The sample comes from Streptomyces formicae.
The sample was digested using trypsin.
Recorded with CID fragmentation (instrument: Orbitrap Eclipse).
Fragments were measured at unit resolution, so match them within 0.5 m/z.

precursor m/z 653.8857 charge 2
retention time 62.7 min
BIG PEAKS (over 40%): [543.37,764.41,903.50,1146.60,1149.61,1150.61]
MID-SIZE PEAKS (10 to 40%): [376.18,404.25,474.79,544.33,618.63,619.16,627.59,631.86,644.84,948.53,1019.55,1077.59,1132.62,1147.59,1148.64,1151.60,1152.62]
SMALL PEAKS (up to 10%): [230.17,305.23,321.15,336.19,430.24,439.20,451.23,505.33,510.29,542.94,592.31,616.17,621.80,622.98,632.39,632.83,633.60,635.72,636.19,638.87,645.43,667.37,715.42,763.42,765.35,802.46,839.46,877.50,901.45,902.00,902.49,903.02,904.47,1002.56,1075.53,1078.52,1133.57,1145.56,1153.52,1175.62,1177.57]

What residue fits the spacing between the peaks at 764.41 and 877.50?
The gap equals 113.09 and corresponds to leucine or isoleucine (L/I), which has a residue mass of 113.08.

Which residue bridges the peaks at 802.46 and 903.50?
It works out to 101.04, which fits threonine (T) (residue mass 101.05).

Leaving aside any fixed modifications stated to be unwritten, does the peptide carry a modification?
Yes. Modification list: a TMTpro tag on the N-terminus.

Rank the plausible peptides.
(tmtpro)-VTSGDIAALR (99%)

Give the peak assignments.
376.18: a1; 404.25: b1; 430.24: y4; 505.33: b2; 543.37: y5; 544.33: y5+i; 592.31: b3; 632.39: b4-NH3; 644.84: precursor-H2O²⁺; 715.42: y7; 764.41: b5; 765.35: b5+i; 802.46: y8; 877.50: b6; 903.50: y9; 904.47: y9+i; 948.53: b7; 1019.55: b8; 1132.62: b9; 1133.57: b9+i

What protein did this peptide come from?
Putative membrane protein (KY5_2179c, A0A291Q6T7), residues 184 to 193.

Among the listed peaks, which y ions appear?
y4, y5, y7, y8 and y9.

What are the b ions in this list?
b1, b2, b3, b5, b6, b7, b8 and b9.